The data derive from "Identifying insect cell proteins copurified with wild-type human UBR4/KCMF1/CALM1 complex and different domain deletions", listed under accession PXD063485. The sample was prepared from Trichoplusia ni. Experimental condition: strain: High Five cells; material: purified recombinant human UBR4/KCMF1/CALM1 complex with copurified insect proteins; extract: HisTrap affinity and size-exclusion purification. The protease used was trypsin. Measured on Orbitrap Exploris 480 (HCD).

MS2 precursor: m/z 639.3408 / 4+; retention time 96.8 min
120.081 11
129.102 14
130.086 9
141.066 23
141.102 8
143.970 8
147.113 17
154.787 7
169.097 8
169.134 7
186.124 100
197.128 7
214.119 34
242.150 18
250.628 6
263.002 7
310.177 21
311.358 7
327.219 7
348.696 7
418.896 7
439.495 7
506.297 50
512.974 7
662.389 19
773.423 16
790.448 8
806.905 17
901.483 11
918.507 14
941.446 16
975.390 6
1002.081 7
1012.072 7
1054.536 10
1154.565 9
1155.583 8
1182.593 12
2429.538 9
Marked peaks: 186.124: a2, 506.297: y4, 214.119: b2, 310.177: y2, 662.389: y6, 242.150: internal LQ, 147.113: y1, 773.423: y7-NH3, 129.102: y1-H2O, 918.507: y8, 901.483: y8-NH3, 120.081: immonium F, 130.086: y1-NH3, 1154.565: b11, 790.448: y7, 169.134: internal VP-CO, 197.128: internal VP
First choice: NVFDTQAAHAVLQLQQQGVPVYK [very likely, 90%]
Modified residues: none
Elemental formula: C115H180N32O34
Monoisotopic mass: 2553.3340 Da
Share of listed intensity explained: 64%
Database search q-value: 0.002